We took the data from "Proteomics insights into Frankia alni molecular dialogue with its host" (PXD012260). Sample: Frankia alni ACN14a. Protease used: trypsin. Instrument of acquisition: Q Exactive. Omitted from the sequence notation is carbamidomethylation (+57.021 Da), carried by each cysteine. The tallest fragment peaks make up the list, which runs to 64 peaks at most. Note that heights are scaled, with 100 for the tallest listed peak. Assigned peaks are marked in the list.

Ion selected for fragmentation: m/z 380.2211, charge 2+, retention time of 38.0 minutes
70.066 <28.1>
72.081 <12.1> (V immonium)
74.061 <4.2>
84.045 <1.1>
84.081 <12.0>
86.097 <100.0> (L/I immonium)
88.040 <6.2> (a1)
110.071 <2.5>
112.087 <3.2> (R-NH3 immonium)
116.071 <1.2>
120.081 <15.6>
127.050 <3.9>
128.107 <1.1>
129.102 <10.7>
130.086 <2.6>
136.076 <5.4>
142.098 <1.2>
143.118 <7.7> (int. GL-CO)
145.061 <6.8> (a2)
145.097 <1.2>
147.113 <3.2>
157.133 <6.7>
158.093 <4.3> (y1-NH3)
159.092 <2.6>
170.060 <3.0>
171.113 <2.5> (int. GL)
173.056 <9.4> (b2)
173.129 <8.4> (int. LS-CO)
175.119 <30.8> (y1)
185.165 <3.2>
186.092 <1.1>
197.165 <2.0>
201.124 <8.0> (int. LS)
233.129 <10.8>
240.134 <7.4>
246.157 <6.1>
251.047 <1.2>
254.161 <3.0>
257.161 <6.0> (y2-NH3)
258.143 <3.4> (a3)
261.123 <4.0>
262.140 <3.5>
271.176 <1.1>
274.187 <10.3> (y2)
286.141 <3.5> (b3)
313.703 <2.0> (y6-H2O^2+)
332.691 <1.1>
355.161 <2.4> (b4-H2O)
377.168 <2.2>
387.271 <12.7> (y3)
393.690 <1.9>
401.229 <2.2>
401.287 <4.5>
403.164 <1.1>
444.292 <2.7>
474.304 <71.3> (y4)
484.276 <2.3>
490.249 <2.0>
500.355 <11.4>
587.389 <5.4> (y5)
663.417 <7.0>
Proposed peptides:
1) DGLSLVR | near certain
Modified residues: none
Precursor error: -1.3 ppm
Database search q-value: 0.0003
Protein match: Uncharacterized protein (FRAAL1240, Q0RRB9)
Protein's organism: Frankia alni